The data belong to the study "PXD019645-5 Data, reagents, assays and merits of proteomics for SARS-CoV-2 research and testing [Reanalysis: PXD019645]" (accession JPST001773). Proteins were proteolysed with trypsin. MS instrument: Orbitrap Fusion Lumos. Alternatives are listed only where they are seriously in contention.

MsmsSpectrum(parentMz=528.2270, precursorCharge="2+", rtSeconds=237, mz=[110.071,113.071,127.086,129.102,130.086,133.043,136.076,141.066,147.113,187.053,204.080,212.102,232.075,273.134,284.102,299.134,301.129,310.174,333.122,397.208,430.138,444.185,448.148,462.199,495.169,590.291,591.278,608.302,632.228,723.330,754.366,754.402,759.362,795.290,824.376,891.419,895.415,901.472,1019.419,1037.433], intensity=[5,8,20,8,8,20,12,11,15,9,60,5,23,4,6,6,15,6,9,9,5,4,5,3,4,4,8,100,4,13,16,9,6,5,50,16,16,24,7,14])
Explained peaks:
129.102: y1-H2O
130.086: y1-NH3
133.043: a1
136.076: Imm-Y
147.113: y1
204.080: a2
212.102: internal-PN
232.075: b2
299.134: internal-PNS
310.174: y2
333.122: b3
397.208: y3
430.138: b4-H2O
448.148: b4
462.199: internal-PNSY
590.291: y5-H2O
591.278: y5-NH3
608.302: y5
723.330: y6
824.376: y7
895.415: y8
Match: C[Carbamidomethyl]ATDPNSYK
Est. probability: 0.99
Elemental formula: C43H66N12O17S; Monoisotopic mass: 1054.4390 Da; Bonds covered: 7 of 8; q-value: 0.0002